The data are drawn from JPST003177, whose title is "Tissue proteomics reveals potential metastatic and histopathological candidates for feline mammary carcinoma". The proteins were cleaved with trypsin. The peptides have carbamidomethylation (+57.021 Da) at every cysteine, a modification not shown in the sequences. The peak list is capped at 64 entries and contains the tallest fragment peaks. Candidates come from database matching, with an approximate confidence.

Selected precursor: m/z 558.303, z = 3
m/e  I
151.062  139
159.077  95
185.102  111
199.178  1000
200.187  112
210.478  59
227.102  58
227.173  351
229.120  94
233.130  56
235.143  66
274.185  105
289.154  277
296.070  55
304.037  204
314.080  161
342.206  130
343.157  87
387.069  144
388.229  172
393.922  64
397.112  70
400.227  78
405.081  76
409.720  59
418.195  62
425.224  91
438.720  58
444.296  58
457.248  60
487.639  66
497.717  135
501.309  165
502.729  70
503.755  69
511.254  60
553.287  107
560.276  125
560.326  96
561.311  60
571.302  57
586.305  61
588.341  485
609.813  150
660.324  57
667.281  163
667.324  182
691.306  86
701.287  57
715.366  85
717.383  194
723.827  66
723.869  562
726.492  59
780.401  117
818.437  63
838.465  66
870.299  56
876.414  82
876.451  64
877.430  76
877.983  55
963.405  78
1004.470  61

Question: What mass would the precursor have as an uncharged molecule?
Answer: 1671.887 Da, calculated as (m/z − 1.00728) × 3.

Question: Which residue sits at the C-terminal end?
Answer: V, valine.

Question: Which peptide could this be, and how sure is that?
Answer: IILDLTQGKEQCRV (very strong)

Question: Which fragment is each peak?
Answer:
a(2)	199.178
b(2)	227.173
y(2)	274.185
y(7)(2+)	438.720
y(10)(2+)	609.813
y(11)(2+)	667.324
y(5)	691.306
y(12)-17(2+)	715.366
y(12)(2+)	723.869
y(13)(2+)	780.401
y(7)	876.451
y(8)	1004.470